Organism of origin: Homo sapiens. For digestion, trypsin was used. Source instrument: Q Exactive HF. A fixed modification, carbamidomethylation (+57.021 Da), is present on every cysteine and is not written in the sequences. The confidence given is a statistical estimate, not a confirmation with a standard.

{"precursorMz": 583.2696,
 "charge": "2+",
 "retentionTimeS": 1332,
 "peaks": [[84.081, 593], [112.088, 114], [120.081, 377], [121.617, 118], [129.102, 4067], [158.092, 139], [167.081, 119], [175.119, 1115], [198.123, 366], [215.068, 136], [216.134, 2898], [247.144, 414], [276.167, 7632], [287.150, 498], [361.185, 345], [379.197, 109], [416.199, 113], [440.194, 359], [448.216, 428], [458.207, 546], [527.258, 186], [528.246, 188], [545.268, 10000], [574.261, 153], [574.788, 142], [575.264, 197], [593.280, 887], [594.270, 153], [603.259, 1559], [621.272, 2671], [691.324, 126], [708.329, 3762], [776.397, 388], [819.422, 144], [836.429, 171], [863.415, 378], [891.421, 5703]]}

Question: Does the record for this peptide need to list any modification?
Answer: Reportable modification: yes; cyclisation to pyroglutamate on the N-terminus.

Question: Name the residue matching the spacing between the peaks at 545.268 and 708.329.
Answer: The step is 163.061; tyrosine (Y) has residue mass 163.063 and matches it.

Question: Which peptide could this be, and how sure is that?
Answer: (pyro)-QMSKYPSGER
ID confidence: 0.99

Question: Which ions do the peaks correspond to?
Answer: 84.081 = immonium K-NH3; 112.088 = immonium R-NH3; 158.092 = y1-NH3; 175.119 = y1; 198.123 = internal SK-H2O; 216.134 = internal SK; 361.185 = y3; 379.197 = internal SKY; 440.194 = b4-H2O; 448.216 = y4; 458.207 = b4; 527.258 = y5-H2O; 528.246 = y5-NH3; 545.268 = y5; 574.261 = prec-H2O^2; 593.280 = a5; 603.259 = b5-H2O; 621.272 = b5; 708.329 = y6; 836.429 = y7

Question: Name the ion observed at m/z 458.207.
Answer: At m/z 458.207: b4, corresponding to the first 4 residues (QMSK), charge 1+.

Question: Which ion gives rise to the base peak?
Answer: The ion observed at m/z 545.268 is y5. It represents the last 5 residues (PSGER), charge 1+.

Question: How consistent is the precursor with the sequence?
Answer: The theoretical m/z is 583.2690, which gives an error of +1.1 ppm.